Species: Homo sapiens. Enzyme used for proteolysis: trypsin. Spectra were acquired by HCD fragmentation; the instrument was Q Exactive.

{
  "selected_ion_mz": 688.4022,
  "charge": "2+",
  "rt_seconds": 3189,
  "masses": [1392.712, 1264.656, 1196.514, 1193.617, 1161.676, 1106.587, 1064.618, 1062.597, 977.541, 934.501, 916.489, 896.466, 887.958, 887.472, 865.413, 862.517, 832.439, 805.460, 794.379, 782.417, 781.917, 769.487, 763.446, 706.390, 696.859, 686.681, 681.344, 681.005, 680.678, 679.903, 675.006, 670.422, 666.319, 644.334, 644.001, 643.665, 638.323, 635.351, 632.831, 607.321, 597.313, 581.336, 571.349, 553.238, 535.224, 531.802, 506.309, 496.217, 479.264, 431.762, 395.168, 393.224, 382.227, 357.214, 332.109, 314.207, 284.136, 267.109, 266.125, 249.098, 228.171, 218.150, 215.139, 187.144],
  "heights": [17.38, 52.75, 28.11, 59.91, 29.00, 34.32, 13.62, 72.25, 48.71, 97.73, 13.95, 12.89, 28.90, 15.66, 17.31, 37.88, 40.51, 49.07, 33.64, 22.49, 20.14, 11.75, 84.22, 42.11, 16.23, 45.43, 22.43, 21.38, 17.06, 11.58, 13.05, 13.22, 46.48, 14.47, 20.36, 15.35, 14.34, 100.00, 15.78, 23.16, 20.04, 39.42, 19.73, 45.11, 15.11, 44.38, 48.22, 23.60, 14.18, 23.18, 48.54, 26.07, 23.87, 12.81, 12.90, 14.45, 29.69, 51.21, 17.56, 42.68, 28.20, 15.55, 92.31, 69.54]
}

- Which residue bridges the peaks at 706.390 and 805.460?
  Measured gap 99.070 versus residue mass 99.068: a match to valine (V).

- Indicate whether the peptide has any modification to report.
  Modifications to report: none.

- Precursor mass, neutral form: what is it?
  With 1.00728 as the proton mass, (m/z − 1.00728) × 2 = 1374.790 Da.

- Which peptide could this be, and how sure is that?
  TLVKEVVQNFAK
Conf.: 0.99

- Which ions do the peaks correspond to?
  218.150 -> y2; 479.264 -> y4; 607.321 -> y5; 706.390 -> y6; 805.460 -> y7; 934.501 -> y8; 1062.597 -> y9; 531.802 -> y9++; 1161.676 -> y10; 581.336 -> y10++; 215.139 -> b2; 314.207 -> b3; 571.349 -> b5; 670.422 -> b6; 769.487 -> b7; 916.489 -> y8-H2O; 187.144 -> a2; 357.214 -> int VKE

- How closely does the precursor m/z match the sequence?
  Using the theoretical m/z of 688.4008, one obtains an error of +2.0 ppm.